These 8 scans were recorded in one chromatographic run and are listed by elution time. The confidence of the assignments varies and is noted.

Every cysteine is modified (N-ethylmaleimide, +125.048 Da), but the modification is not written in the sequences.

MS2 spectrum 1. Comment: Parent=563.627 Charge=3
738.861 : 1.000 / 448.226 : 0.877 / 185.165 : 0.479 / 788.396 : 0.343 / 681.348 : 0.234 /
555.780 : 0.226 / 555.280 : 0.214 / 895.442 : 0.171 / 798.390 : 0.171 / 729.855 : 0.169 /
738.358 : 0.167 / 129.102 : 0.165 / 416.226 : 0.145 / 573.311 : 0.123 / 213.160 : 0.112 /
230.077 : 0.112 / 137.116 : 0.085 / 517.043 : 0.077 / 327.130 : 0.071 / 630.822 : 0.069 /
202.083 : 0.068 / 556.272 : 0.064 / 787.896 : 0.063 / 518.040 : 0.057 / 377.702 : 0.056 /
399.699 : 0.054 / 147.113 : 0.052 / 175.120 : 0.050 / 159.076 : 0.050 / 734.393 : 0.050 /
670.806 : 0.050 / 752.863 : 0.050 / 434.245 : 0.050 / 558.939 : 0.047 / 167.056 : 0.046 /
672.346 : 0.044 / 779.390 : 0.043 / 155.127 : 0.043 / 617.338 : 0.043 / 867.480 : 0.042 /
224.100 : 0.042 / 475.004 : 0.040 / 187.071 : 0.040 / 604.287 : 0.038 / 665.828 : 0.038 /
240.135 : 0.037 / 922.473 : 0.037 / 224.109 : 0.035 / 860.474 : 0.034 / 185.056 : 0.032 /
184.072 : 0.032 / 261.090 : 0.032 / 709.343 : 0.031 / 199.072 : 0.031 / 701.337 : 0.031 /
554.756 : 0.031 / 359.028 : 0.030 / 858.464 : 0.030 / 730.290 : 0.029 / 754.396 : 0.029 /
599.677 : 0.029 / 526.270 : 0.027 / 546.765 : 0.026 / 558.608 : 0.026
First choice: IVDTDSK(+8)QTQER(+10)DK(+8), 0.99
Bond coverage: 7 of 13 | Residues the ladder does not order: S6-K7, Q8-D13
Matched peaks: y1+ (155.127), y7+ (922.473), y9++ (573.311), y10++ (630.822), y11++ (681.348), y12++ (738.861), y13++ (788.396), b2+ (213.160), y1-H2O+ (137.116), y11-H2O++ (672.346), y12-H2O++ (729.855), y13-H2O++ (779.390), a2+ (185.165)

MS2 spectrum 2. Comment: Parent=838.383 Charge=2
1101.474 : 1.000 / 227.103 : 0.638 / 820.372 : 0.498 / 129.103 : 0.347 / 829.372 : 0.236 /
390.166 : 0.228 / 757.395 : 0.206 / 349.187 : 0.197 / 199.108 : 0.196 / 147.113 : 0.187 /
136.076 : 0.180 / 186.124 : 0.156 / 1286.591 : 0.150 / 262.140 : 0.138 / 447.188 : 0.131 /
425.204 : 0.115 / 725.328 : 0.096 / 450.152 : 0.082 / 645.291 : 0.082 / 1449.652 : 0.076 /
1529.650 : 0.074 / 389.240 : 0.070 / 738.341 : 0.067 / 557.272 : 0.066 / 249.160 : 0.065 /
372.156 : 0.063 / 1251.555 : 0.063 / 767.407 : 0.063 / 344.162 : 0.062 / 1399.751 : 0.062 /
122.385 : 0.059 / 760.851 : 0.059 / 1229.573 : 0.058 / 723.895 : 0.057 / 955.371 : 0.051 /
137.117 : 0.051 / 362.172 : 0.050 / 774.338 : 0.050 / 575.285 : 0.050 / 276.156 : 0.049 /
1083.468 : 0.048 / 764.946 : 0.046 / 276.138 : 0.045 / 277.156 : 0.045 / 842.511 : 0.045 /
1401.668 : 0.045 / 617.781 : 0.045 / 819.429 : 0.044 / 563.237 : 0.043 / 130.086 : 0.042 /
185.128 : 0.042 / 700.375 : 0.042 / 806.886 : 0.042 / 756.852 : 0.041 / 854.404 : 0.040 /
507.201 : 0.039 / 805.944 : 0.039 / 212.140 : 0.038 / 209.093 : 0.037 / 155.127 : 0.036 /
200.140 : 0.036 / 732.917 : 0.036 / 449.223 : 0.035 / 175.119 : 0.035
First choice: (+26)-EAYGKPTEEGYYDK, 0.90
Bond coverage: 10 of 13 | Taxon: Drosophila melanogaster | Residues the ladder does not order: P6-E8, G10-Y11
Matched peaks: y1+ (147.113), y2+ (262.140), y3+ (425.204), y5+ (645.291), y6+ (774.338), y9+ (1101.474), y10+ (1229.573), y11+ (1286.591), y12+ (1449.652), y12++ (725.328), y13++ (760.851), b2+ (227.103), b3+ (390.166), b4+ (447.188), b5+ (575.285), b11+ (1251.555), b13+ (1529.650), y1-H2O+ (129.103), y1-NH3+ (130.086), y9-H2O+ (1083.468), b2-H2O+ (209.093), b3-H2O+ (372.156), b5-H2O+ (557.272), a2+ (199.108), a3+ (362.172), p-H2O++ (829.372), int. GK (186.124), int. YGK (349.187), imm Y (136.076)

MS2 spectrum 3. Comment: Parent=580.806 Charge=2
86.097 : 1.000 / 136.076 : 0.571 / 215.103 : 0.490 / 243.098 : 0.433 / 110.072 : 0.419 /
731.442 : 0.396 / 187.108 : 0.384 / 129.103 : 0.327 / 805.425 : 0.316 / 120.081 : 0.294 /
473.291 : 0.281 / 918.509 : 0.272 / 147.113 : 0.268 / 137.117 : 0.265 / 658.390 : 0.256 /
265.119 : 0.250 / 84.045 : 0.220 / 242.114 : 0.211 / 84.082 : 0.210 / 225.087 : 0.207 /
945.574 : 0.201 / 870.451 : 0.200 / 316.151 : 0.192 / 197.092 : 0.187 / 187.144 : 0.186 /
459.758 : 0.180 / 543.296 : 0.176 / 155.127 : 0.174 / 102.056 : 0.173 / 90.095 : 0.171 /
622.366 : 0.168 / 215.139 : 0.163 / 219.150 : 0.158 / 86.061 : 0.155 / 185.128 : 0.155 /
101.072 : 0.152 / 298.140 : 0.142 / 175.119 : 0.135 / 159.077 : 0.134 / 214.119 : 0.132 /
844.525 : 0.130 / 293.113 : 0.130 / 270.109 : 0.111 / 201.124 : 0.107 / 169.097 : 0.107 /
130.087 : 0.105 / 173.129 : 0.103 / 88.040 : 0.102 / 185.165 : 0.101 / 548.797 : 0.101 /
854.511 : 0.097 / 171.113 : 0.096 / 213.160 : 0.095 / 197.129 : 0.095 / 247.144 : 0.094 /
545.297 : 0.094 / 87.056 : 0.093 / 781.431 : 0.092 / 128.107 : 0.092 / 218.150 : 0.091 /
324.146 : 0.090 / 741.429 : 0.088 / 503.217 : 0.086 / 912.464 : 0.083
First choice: (ac)-AEIM(ox)LQQAAK, 0.60; or something unlisted, 0.40
Matched peaks: y1+ (147.113), y2+ (218.150), y6+ (658.390), y7+ (805.425), y8+ (918.509), y8++ (459.758), b2+ (243.098), b4+ (503.217), y1-H2O+ (129.103), y1-NH3+ (130.087), y2-NH3+ (201.124), y7-CH4SO+ (741.429), y8-CH4SO+ (854.511), b2-H2O+ (225.087), a1+ (86.061), a2+ (215.103), imm E-H2O (84.045), imm K-NH3 (84.082), imm L/I (86.097), imm Q (101.072), imm E (102.056)

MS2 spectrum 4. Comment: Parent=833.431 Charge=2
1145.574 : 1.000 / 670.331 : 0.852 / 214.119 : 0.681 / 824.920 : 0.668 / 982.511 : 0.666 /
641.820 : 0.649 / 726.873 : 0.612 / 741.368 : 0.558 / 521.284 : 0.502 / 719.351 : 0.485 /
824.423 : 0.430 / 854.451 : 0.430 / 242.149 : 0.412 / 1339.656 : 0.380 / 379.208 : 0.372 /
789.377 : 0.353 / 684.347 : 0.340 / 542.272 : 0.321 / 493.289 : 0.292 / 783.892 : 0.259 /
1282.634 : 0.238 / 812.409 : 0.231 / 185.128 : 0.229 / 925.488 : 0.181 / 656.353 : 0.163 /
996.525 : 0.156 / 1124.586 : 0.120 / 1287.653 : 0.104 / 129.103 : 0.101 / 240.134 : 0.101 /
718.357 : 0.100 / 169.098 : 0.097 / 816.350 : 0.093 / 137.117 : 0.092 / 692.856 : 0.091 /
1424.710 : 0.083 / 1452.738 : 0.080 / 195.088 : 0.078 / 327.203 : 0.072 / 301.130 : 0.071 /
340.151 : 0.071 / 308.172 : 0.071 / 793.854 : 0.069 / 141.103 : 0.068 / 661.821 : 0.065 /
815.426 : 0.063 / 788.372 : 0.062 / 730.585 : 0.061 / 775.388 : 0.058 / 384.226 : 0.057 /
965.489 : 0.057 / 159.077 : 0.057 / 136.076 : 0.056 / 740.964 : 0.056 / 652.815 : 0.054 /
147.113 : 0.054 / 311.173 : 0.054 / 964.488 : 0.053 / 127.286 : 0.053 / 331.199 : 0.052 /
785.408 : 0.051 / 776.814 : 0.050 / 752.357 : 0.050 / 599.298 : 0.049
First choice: VNIGHYQLAQYHGR(+10), 0.99
Bond coverage: 13 of 13 | Residues the ladder does not order: none
Matched peaks: y1+ (185.128), y2+ (242.149), y3+ (379.208), y4+ (542.272), y5+ (670.331), y6+ (741.368), y7+ (854.451), y8+ (982.511), y9+ (1145.574), y10+ (1282.634), y10++ (641.820), y11+ (1339.656), y12+ (1452.738), y12++ (726.873), y13++ (783.892), b2+ (214.119), b3+ (327.203), b4+ (384.226), b5+ (521.284), b6+ (684.347), b7+ (812.409), b8+ (925.488), b9+ (996.525), b10+ (1124.586), b11+ (1287.653), b12+ (1424.710), y8-NH3+ (965.489), y11-NH3++ (661.821), y12-NH3++ (718.357), y13-NH3++ (775.388), a5+ (493.289), a6+ (656.353), p-H2O++ (824.423), p-NH3++ (824.920), int. GH (195.088), int. HY (301.130), int. IGH (308.172), imm Y (136.076)

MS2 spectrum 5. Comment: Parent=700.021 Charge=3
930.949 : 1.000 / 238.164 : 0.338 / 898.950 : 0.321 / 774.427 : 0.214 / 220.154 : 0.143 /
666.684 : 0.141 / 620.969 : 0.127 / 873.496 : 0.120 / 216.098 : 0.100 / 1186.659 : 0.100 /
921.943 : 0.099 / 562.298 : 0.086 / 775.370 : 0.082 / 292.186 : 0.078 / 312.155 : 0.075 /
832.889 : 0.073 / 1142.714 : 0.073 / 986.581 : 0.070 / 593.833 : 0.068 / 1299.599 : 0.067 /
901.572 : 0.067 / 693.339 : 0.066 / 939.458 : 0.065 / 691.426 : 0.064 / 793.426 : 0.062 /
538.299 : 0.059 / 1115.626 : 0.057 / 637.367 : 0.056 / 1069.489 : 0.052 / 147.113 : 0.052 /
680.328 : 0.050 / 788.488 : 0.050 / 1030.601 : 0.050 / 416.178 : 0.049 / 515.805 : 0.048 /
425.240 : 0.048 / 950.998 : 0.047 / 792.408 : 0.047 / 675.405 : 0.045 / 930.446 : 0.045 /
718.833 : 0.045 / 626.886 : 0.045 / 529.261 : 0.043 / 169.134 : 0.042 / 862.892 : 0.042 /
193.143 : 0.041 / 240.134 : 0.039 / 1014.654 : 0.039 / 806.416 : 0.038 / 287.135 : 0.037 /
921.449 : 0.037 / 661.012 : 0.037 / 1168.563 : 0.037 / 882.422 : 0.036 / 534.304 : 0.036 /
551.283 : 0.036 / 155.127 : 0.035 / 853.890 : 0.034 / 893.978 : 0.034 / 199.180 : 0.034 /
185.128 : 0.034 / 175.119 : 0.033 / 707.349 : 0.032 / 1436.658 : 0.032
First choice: TK(+8)PVDLHMVELM(ox)EMQHK(+8), 0.98
Bond coverage: 12 of 16 | Taxon: Drosophila melanogaster | Residues the ladder does not order: T1-K2, E10-M12, M14-Q15
Matched peaks: y1+ (155.127), y2+ (292.186), y4+ (551.283), y5+ (680.328), y8+ (1069.489), y9+ (1168.563), y10+ (1299.599), y11+ (1436.658), y11++ (718.833), y12++ (775.370), y13++ (832.889), y14++ (882.422), y15++ (930.949), y15+++ (620.969), b2+ (238.164), y15-CH4SO++ (898.950), y15-H2O++ (921.943), b2-H2O+ (220.154), int. PVD (312.155), int. PVDL (425.240), int. PVDLH (562.298), int. PVDLHM (693.339)

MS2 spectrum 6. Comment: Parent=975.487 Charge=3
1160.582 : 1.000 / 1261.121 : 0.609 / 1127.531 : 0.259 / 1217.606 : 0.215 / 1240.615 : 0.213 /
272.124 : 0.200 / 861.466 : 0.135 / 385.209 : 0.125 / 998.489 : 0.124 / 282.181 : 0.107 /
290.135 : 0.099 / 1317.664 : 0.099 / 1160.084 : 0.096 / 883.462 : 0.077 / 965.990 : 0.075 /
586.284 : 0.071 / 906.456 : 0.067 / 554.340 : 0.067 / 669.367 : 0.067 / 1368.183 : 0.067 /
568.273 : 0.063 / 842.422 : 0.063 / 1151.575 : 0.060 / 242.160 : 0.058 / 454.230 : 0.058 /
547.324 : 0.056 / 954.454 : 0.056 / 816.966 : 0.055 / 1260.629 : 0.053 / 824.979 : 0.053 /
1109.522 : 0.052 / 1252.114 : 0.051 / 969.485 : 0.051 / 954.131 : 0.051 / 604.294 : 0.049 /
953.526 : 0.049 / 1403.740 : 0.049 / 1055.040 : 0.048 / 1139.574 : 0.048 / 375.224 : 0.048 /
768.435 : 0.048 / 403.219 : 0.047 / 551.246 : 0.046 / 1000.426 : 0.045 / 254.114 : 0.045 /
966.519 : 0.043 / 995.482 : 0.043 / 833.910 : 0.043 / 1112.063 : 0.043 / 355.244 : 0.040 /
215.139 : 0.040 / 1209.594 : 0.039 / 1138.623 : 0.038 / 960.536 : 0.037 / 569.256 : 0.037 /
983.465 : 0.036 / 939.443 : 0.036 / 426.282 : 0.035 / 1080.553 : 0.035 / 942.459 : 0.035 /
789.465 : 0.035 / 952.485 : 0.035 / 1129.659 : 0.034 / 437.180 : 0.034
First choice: SRDSPDDVQYQNINSELVGTMQGVIR isolated at M+3, 0.55; or something unlisted, 0.45
Matched peaks: y8+ (861.466), y9+ (960.536), y13+ (1403.740), y4-H2O+ (426.282), y17-H2O++ (952.485)

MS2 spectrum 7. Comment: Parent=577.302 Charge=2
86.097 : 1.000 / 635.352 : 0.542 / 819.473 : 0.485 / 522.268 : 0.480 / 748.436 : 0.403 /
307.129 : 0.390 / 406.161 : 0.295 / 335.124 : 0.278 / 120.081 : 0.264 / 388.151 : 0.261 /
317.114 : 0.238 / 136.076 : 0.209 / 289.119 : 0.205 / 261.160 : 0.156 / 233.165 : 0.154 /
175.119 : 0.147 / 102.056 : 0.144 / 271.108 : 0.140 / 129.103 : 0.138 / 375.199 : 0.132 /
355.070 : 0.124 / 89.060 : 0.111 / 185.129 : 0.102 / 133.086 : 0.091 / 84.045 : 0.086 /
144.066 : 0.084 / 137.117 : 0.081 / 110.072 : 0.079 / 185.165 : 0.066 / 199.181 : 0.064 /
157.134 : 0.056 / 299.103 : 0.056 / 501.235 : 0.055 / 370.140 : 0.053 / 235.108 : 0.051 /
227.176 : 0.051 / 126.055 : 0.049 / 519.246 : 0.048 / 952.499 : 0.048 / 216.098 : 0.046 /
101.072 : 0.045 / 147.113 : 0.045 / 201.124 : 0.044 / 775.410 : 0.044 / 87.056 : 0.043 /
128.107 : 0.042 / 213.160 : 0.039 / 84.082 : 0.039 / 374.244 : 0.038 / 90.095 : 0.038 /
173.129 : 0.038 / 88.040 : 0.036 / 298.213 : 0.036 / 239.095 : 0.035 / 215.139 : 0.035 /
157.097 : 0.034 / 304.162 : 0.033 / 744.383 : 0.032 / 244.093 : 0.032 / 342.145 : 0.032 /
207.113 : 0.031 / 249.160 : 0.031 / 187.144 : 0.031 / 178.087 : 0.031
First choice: (ac)-EYALLFAER, 0.55; or something unlisted, 0.45
Matched peaks: y1+ (175.119), y2+ (304.162), y3+ (375.199), y4+ (522.268), y5+ (635.352), y6+ (748.436), y7+ (819.473), b2+ (335.124), b3+ (406.161), b4+ (519.246), b2-H2O+ (317.114), b3-H2O+ (388.151), b4-H2O+ (501.235), a1+ (144.066), a2+ (307.129), int. AL-CO (157.134), int. AL (185.129), int. LL-CO (199.181), int. YA-CO (207.113), int. LL (227.176), int. LF-CO (233.165), int. YA (235.108), int. LF (261.160), int. ALL (298.213), int. LLF (374.244), imm E-H2O (84.045), imm L/I (86.097), imm E (102.056), imm F (120.081), imm Y (136.076)

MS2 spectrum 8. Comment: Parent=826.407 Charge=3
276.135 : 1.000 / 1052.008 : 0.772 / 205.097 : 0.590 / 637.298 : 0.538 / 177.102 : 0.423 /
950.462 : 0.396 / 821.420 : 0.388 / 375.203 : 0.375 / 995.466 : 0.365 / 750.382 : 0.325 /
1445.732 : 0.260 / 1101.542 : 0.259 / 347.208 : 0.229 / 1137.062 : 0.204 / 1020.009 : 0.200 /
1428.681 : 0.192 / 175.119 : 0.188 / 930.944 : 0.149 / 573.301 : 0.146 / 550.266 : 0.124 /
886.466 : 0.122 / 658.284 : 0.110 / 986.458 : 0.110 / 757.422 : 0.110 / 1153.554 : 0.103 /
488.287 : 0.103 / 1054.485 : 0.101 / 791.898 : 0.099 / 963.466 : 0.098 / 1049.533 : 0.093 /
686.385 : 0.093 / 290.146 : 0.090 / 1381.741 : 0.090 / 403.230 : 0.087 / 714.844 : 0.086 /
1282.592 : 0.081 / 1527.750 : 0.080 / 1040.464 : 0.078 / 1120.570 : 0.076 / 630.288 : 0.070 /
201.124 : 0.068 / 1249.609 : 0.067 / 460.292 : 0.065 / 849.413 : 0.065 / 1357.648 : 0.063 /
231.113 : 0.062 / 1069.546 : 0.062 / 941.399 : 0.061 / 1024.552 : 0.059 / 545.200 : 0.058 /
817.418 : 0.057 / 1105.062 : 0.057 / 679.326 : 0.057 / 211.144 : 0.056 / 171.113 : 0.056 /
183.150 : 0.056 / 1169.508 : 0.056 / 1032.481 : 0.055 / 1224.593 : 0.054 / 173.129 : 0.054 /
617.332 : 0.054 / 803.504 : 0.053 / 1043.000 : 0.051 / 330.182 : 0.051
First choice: GFAVIEYDHPVEAVQ(deam)AISM(ox)LDR, 0.99
Bond coverage: 19 of 21 | Taxon: Drosophila melanogaster | Residues the ladder does not order: G1-F2, P10-V11
Matched peaks: y1+ (175.119), y2+ (290.146), y3+ (403.230), y4+ (550.266), y5+ (637.298), y6+ (750.382), y7+ (821.420), y8+ (950.462), y9+ (1049.533), y10+ (1120.570), y11+ (1249.609), y13+ (1445.732), y14++ (791.898), y15++ (849.413), y16++ (930.944), y17++ (995.466), y18++ (1052.008), y19++ (1101.542), y20++ (1137.062), b2+ (205.097), b3+ (276.135), b4+ (375.203), b5+ (488.287), b6+ (617.332), b9+ (1032.481), b12+ (1357.648), b12++ (679.326), b13+ (1428.681), b13++ (714.844), b14+ (1527.750), y5-CH4SO+ (573.301), y6-CH4SO+ (686.385), y7-CH4SO+ (757.422), y8-CH4SO+ (886.466), y13-CH4SO+ (1381.741), y15-CH4SO++ (817.418), y17-CH4SO++ (963.466), y17-H2O++ (986.458), y18-CH4SO++ (1020.009), y18-H2O++ (1043.000), y19-CH4SO++ (1069.546), y20-CH4SO++ (1105.062), a2+ (177.102), a4+ (347.208), a5+ (460.292), int. AV (171.113), int. IS-CO (173.129), int. IS (201.124), int. EYDH (545.200)

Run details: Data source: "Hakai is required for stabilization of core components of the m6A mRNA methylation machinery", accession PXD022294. In terms of species, the sample is from Drosophila melanogaster. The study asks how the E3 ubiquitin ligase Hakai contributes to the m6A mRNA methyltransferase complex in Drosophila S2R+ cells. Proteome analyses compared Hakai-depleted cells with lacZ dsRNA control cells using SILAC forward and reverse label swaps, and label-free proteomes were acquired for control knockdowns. Recorded for this sample: strain: S2R+; material: cells; silac mix: Hakai knockdown (heavy) vs lacZ control knockdown (light), forward. Peptides were generated by digestion with trypsin. Run on Q Exactive Plus, fragmented with HCD.